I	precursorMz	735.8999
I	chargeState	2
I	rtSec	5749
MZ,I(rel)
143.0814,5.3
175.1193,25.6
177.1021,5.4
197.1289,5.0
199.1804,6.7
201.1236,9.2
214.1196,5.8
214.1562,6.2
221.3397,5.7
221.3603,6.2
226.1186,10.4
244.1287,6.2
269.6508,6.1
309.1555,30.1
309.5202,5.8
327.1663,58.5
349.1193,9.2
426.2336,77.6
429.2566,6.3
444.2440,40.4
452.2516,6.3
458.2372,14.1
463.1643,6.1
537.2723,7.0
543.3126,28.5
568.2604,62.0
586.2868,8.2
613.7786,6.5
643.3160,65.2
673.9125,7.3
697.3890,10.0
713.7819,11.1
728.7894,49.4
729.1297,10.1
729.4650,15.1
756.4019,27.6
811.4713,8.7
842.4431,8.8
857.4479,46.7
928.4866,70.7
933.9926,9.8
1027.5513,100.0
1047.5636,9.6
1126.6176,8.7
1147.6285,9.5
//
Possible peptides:
- [Carbamyl]-VTTVVATLGQGPER (very high, 99%)
Modifications: carbamylation on the N-terminus
Calculated mass: 1469.7838 Da
Error: +1.0 ppm
Matched intensity: 65%
Cleavages seen: 11 of 13
Protein's organism: Homo sapiens
Measured neutral mass: 1469.785 Da
Order not shown by the fragments: G11-E13
Fragment assignments:
mz,ion
143.0814,b1
175.1193,y1
201.1236,int TV
226.1186,b2-H2O
244.1287,b2
327.1663,b3-H2O
426.2336,b4-H2O
444.2440,b4
458.2372,y4
543.3126,b5
586.2868,y5
643.3160,y6
697.3890,b7-H2O
756.4019,y7
857.4479,y8
928.4866,y9
1027.5513,y10
1126.6176,y11

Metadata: The specimen is from Homo sapiens. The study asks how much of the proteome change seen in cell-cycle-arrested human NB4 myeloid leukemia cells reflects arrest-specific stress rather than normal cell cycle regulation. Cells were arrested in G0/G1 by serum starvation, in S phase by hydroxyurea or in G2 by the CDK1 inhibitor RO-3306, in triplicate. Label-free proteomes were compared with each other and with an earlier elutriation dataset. Cleavage enzyme: trypsin. Fragmentation mode: HCD.